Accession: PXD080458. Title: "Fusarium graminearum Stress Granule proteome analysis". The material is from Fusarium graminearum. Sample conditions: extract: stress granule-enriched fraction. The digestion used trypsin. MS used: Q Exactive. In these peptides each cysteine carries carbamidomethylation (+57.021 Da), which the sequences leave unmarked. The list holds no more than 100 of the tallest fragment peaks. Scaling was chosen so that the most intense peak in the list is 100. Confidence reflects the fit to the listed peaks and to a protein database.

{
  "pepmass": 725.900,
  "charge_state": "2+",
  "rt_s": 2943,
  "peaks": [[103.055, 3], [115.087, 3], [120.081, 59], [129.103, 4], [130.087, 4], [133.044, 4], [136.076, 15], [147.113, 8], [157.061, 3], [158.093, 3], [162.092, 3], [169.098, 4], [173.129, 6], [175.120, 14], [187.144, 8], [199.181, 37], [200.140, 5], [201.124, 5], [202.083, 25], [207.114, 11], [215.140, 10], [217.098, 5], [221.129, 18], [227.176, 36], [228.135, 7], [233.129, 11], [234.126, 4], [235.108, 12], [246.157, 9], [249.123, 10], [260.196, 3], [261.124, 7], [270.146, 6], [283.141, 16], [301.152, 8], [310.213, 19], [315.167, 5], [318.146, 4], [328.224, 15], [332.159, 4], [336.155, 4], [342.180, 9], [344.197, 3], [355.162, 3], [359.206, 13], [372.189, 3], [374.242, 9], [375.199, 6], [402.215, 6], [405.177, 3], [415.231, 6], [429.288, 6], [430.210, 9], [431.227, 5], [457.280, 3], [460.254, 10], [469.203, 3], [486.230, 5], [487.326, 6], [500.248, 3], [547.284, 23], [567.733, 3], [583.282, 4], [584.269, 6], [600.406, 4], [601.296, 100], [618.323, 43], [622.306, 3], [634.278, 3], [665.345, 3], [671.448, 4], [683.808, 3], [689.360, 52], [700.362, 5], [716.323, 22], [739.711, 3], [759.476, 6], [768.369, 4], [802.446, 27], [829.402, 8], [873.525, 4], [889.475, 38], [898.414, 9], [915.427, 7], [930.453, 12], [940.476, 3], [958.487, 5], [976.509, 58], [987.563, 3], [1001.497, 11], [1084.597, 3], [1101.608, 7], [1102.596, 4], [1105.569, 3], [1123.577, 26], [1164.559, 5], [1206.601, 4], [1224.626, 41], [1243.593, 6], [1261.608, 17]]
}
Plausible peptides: {"LLTFSSLAASTPSR": 0.99}
PTMs: none | Elemental formula: C64H107N17O21 | Calculated mass: 1449.7827 Da | Intensity explained: 63% | Cleavages seen: 11 of 13 | Protein match: Eukaryotic translation initiation factor 3 subunit M (FUG_LOCUS425951, A0A4U9FCH6) | Location: 293-306 | Organism: Gibberella zeae | Measured neutral mass: 1449.785 Da
Annotation: imm F 120.081, y_1-NH3 158.093, SL-CO internal 173.129, y_1 175.120, LT-CO internal 187.144, a_2 199.181, SL internal 201.124, FS-CO internal 207.114, LT internal 215.140, FS-H2O internal 217.098, TF-CO internal 221.129, b_2 227.176, FS internal 235.108, TF internal 249.123, b_3-H2O 310.213, TFS-H2O internal 318.146, b_3 328.224, TFS internal 336.155, y_3-NH3 342.180, y_3 359.206, b_4-H2O 457.280, y_4 460.254, y_5 547.284, y_6-NH3 601.296, y_6 618.323, y_7 689.360, y_8 802.446, y_9 889.475, y_10 976.509, y_11-H2O 1105.569, y_11 1123.577, y_12 1224.626
Probably co-isolated: SNLGNPANFPYATIDPEEAR (3+, m/z 726.02): b_2 202.083, y_2 246.157, b_3 315.167, b_4 372.189, y_3 375.199, b_5 486.230, b_6 583.282, y_6 716.323, b_8 768.369, y_7 829.402, y_8 930.453, y_9 1001.497, y_10 1164.559, y_11 1261.608